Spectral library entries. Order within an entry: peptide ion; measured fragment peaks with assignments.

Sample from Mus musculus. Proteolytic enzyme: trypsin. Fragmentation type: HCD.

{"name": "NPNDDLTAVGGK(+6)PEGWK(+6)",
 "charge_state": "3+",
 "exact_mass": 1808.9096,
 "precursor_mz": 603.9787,
 "mz_values": [622.331,870.488,136.076,135.123,969.558,153.133,195.077,485.281,813.471,183.114,182.129,185.166,480.137,396.234,136.107,718.365,442.211,200.140,995.470,520.800,129.103,435.748,1040.593,1141.642,249.164,147.114,442.157,423.225,192.144,159.092,173.093,212.104,470.204,869.485,571.325,230.078,815.360,284.124,327.132,345.105,978.426,227.104,291.109,278.115,143.118,522.154,556.197,765.312,167.082,184.108,676.262,258.145,276.155,309.118,201.124,701.316,498.220,130.087,538.243,228.135,316.003,475.261,249.123,756.445],
 "intensity_values": [100.0,91.3,73.6,68.4,31.2,25.2,24.1,22.5,22.5,22.3,21.2,20.7,19.9,19.5,19.2,17.3,16.8,16.3,16.1,16.1,15.9,15.6,15.5,13.7,13.7,13.5,13.5,13.0,12.8,12.7,12.5,12.4,12.1,12.1,11.7,11.6,11.5,11.0,7.3,7.0,6.9,6.7,6.6,6.6,6.4,6.2,6.2,6.1,6.0,6.0,5.9,5.8,5.4,5.3,5.1,5.1,5.1,4.9,4.9,4.9,4.7,4.7,4.6,4.6],
 "ann": ["y5","y8","","y1-H2O","y9","y1","b2-NH3","y9²⁺","y7","","","","","y3","y1-NH3","","","","","y10²⁺","","y8²⁺","y10","y11","internal-GGK(+6)","","internal-PNDD","","internal-GK(+6)","immonium W","internal-TA","b2","internal-PEGW","","y11²⁺","internal-ND","","internal-PEG","internal-PND","internal-NDD","","internal-PE","","","","","b5","","","a2","","","","b3-NH3","","","","","","internal-AVG","","","","y6"]}
Certainty: almost certain, 99%